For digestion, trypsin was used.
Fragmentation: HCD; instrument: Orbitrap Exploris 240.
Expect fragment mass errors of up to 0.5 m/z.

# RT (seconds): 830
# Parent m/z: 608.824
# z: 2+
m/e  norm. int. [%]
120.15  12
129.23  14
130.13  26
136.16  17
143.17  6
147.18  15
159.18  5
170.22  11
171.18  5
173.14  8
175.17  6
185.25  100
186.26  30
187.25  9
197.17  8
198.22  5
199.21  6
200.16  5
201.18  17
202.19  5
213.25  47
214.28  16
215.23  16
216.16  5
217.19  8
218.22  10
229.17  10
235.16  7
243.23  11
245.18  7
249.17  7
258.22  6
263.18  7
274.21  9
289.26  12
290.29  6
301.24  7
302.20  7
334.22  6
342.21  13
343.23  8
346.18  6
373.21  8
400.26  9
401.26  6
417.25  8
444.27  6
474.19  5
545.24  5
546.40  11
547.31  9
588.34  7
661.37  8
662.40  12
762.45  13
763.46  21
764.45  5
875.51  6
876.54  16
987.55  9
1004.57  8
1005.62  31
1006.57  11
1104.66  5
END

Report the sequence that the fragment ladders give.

Precursor neutral mass is 1215.633 Da (m/z 608.824, charge state 2+).

y series, reading in from the C-terminus, initial value water plus a proton (19.018):
y1 147.18: +128.16 = K/Q
y2 218.22: +71.04 = A
y3 289.26: +71.04 = A
y4 417.25: +127.99 = K/Q
y5 546.40: +129.15 = E
y6 661.37: +114.97 = D
y7 762.45: +101.08 = T
y8 875.51: +113.06 = L/I
y9 1004.57: +129.06 = E
Interval from the last y ion to the full peptide (MH+): 212.07 = a gap that may be D + P, or L/I + V (this step gives no order)

The b series is read from the N-terminus and starts from a proton (1.007):
b2 213.25: +212.24 = a gap that may be D + P, or L/I + V (this step gives no order)
b3 342.21: +128.96 = E

Sequence with mass gaps: <gap 212.24>ELTDE(K/Q)AA(K/Q). L is written for L/I.

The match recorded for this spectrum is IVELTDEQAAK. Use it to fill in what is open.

212.24 = IV (calculated 212.152)
Total: 1215.635 Da calculated, 1215.633 Da from the precursor.

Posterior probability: 99%
Identified fragments: 147.18 [y1], 218.22 [y2], 289.26 [y3], 417.25 [y4], 546.40 [y5], 661.37 [y6], 762.45 [y7], 875.51 [y8], 1004.57 [y9], 213.25 [b2], 342.21 [b3], 129.23 [y1-H2O], 130.13 [y1-NH3], 201.18 [y2-NH3], 400.26 [y4-NH3], 987.55 [y9-NH3], 185.25 [a2]